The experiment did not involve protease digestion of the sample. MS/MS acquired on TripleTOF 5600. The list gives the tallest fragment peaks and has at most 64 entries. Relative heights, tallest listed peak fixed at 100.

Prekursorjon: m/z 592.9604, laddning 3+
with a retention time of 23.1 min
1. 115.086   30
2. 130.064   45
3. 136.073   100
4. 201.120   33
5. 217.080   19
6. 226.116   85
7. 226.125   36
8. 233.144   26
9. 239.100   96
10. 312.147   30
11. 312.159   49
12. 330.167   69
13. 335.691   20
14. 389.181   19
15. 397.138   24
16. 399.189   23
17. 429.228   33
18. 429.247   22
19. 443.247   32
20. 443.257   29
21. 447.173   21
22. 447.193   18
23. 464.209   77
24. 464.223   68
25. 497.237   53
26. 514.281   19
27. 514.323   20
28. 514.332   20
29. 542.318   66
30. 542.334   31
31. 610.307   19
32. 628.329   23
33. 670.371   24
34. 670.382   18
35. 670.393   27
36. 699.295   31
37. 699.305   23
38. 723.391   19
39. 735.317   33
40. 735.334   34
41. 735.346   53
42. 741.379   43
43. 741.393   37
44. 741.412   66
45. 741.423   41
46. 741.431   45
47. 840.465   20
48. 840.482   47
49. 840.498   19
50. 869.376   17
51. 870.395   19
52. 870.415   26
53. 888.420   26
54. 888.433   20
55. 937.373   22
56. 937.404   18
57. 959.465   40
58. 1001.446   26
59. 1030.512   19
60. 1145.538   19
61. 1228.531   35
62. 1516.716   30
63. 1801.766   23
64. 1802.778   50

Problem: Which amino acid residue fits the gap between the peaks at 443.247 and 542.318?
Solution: Measured gap 99.071 versus residue mass 99.068: a match to valine (V).

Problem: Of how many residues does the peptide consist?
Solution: Residues: 17.

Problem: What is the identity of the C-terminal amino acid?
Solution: G = glycine.

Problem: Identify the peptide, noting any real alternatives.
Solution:
1) LSELVQAVSDPSSPQYG (prob. 99%)

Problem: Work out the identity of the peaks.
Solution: 136.073: Imm-Y; 201.120: b2; 239.100: y2; 312.159: b3-H2O; 330.167: b3; 389.181: internal-PQY; 399.189: internal-VSDP; 429.228: internal-SELV; 443.247: b4; 447.193: y4-NH3; 464.209: y4; 497.237: internal-PSSPQ; 514.323: a5; 542.318: b5; 670.382: b6; 723.391: b7-H2O; 735.334: y7; 741.412: b7; 840.482: b8; 937.404: y9